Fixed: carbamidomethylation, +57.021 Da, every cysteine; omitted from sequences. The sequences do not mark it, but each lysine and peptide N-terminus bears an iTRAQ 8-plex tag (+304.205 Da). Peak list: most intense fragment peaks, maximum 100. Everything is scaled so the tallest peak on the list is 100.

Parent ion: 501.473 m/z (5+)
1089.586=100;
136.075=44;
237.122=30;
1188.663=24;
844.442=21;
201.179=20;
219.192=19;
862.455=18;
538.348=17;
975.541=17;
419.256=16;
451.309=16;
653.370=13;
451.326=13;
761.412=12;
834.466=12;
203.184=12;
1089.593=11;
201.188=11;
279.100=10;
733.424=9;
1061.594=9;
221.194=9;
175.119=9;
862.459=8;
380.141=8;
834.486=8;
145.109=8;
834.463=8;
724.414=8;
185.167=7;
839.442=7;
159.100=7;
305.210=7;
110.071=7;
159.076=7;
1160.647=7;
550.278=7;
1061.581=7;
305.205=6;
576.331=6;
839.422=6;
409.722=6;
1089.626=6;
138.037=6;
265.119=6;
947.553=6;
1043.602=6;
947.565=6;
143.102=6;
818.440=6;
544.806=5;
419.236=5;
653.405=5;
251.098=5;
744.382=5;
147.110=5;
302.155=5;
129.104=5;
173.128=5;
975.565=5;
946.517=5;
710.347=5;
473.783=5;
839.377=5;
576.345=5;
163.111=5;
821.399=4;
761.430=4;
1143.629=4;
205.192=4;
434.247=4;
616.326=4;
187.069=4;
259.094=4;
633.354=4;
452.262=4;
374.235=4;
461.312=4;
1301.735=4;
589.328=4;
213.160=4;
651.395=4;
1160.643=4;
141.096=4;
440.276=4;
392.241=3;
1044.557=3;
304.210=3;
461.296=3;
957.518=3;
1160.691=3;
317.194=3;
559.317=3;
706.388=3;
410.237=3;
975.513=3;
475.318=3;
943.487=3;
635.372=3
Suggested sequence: RDGQTLNVLVTYDAN(deam)SK
Estimated confidence: almost certain, 98%
PTMs: deamidation on N15; Chemical formula: C94[13C]14H179N29[15N]2O36; Calculated mass: 2502.3539 Da; Cleavages seen: 14 of 16; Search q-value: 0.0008; Precursor neutral mass: 2502.329 Da
Annotated peaks: 451.326 (y1); 538.348 (y2); 653.370 (y3); 724.414 (y4); 839.442 (y5); 461.312 (b1); 576.345 (b2); 633.354 (b3); 317.194 (b3++); 761.412 (b4); 862.459 (b5); 975.541 (b6); 1089.593 (b7); 1188.663 (b8); 1301.735 (b9); 651.395 (b9++); 635.372 (y3-H2O); 706.388 (y4-H2O); 821.399 (y5-H2O); 559.317 (b2-NH3); 616.326 (b3-NH3); 744.382 (b4-NH3); 844.442 (b5-H2O); 957.518 (b6-H2O); 733.424 (a4); 834.466 (a5); 947.553 (a6); 1061.594 (a7); 380.141 (internal TYD); 136.075 (Imm-Y); 305.210 (cleaved tag)

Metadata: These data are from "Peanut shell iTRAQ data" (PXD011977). organism=Arachis hypogaea. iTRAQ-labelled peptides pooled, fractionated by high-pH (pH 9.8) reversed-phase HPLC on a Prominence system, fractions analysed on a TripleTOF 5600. Conditions of this sample: run type: fraction series; material: shell; extract: high-pH reversed-phase peptide fraction; itraq channels: mixed treatment conditions. Cleavage enzyme: trypsin. Measured on TripleTOF 5600.